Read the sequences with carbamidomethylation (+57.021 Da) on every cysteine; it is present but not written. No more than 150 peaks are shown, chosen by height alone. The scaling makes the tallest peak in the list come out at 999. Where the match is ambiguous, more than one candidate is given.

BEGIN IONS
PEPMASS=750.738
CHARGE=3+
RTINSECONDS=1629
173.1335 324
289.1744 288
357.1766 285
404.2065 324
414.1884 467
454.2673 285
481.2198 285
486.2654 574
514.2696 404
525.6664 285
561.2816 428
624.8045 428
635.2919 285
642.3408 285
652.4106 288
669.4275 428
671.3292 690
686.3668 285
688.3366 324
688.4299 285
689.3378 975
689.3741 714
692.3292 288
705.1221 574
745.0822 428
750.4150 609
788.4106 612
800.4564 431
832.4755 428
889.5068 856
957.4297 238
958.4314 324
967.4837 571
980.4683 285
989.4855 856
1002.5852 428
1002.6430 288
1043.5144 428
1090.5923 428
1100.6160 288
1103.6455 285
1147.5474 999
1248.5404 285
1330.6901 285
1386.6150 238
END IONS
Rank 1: KAGLVSLYGLTGTSNVQGEEVK
Confidence: 90%
Elemental formula: C98H164N26O34; Calculated monoisotopic mass: 2249.1903 Da; Explained intensity: 47%; Bond coverage: 9 of 21; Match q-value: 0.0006; Order taken from the database: K1-L7, G12-T13, S14-N15, G18-K22
Matched peaks: 1147.5474 [y11], 689.3378 [y6], 889.5068 [b9], 989.4855 [y9], 671.3292 [y6-H2O], 788.4106 [y7], 486.2654 [y4-H2O], 414.1884 [internal VQGE], 624.8045 [y12^2+], 561.2816 [y5], 669.4275 [b7], 832.4755 [b8], 1002.5852 [b10], 1043.5144 [b21-H2O^2+], 652.4106 [b7-NH3], 1103.6455 [b11]

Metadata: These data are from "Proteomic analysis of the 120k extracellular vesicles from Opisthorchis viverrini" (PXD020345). Biological source: Opisthorchis viverrini. Sample details: material: 120k extracellular vesicles from adult worm excretory/secretory products; medium: RPMI 1640 with 1% glucose; extract: intravesicular cargo proteins (sonication release); fraction: gel slice 4. Peptides were produced with trypsin as the protease. Acquired on TripleTOF 6600.